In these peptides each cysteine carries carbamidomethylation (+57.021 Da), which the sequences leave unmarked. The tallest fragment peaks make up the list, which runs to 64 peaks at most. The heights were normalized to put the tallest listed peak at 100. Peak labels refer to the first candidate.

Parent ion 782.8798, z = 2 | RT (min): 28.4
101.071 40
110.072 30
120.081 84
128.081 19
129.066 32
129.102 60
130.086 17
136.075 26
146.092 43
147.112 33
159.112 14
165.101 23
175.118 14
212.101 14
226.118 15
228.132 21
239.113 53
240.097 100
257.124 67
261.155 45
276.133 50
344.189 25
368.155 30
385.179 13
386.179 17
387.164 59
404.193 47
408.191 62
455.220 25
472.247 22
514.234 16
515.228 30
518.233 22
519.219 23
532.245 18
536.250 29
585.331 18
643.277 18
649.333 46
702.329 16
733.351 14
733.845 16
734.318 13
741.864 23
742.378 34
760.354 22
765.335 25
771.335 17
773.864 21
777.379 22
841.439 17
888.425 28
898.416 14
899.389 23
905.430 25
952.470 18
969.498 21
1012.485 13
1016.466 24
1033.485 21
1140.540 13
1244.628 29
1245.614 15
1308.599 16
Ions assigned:
  147.11 y1 +K
  261.16 y2 +N
  408.19 y3 +M[Oxidation]
  536.25 y4 +Q
  649.33 y5 +L
  257.12 b2 +QQ
  404.19 b3 +F
  532.25 b4 +Q
  129.10 y1-H2O
  130.09 y1-NH3
  519.22 y4-NH3
  585.33 y5-CH4SO
  888.43 y7-NH3
  239.11 b2-H2O
  240.10 b2-NH3
  386.18 b3-H2O
  387.16 b3-NH3
  514.23 b4-H2O
  515.23 b4-NH3
  643.28 b5-NH3
  771.34 b6-NH3
  898.42 b7-H2O
  1012.49 b8-NH3
  1140.54 b9-NH3
  101.07 a1
  276.13 internal-QF
  120.08 immonium F
ID: QQFQQQQLQM[Oxidation]NK
Assignment confidence: firm
PTMs: oxidation on M10
Formula: C65H105N21O22S
Theoretical neutral mass: 1563.7464 Da
Error: -0.8 ppm
Intensity explained: 56%
Backbone bonds with an ion: 8 of 11
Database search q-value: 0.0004
Neutral mass: 1563.745 Da

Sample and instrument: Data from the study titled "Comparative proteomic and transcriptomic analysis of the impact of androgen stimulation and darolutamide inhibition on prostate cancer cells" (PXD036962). The sample was prepared from Homo sapiens. Conditions of this sample: strain: VCaP; material: prostate cancer cell line. The digest was prepared with trypsin. MS instrument: Q Exactive Plus | fragmentation: HCD.